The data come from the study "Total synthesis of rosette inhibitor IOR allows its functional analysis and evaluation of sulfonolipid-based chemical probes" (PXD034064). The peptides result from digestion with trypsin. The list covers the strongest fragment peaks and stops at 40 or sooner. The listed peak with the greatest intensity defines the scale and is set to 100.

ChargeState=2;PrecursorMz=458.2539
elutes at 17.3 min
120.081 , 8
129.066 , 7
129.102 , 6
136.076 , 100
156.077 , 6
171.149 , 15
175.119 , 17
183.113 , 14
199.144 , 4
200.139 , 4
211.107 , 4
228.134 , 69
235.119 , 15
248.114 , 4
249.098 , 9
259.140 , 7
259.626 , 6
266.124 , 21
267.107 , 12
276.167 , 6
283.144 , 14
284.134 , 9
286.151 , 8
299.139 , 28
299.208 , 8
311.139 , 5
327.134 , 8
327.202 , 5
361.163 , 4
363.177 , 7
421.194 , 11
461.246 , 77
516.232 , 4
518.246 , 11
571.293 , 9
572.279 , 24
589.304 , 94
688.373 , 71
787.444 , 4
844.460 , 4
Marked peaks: y1 +R 175.12, y2 +T 276.17, y4 +GQ 461.25, y5 +Q 589.30, y6 +V 688.37, y7 +V 787.44, y8 +G 844.46, b2 +AG 129.07, b3 +V 228.13, b4 +V 327.20, y2-NH3 259.14, y5-H2O 571.29, y5-NH3 572.28, y5-H2O++ 286.15, a3 200.14, a4 299.21, int. VV-CO 171.15, int. VV 199.14
Potential peptides:
#1 AGVVQGQTR (prob. 99%)
Precursor error: -0.1 ppm
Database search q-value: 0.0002
Protein: Elongation factor 1 alpha long form (PTSG_02256, F2U1N5)
Location: 133-141
Taxon: Salpingoeca rosetta